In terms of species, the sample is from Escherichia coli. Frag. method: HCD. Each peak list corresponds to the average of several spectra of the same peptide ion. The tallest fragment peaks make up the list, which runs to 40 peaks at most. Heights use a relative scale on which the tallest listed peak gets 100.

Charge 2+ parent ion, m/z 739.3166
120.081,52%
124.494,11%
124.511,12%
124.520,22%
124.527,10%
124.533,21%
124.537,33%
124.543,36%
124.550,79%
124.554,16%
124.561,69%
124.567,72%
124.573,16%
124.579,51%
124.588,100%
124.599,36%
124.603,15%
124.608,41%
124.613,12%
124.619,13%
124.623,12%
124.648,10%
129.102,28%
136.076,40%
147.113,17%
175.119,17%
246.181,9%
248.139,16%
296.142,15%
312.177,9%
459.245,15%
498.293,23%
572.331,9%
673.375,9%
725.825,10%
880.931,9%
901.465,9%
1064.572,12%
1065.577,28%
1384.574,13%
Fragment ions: 175.12 is y1, 312.18 is y2, 459.25 is y3, 572.33 is y4, 673.38 is y5, 901.47 is y7, 120.08 is F immonium, 136.08 is Y immonium
Call: EGFY[Phospho]NNTIFHR
Conf.: near certain, 99%
PTMs: phosphorylation on Y4
Molecular formula: C64H89N18O21P
Monoisotopic mass: 1476.6187 Da
Backbone bonds with an ion: 6 of 10
Source protein: Peptidyl-prolyl cis-trans isomerase B (ppiB, P23869)
Protein's organism: Escherichia coli
Order not fixed by the main ion series: E1-Y4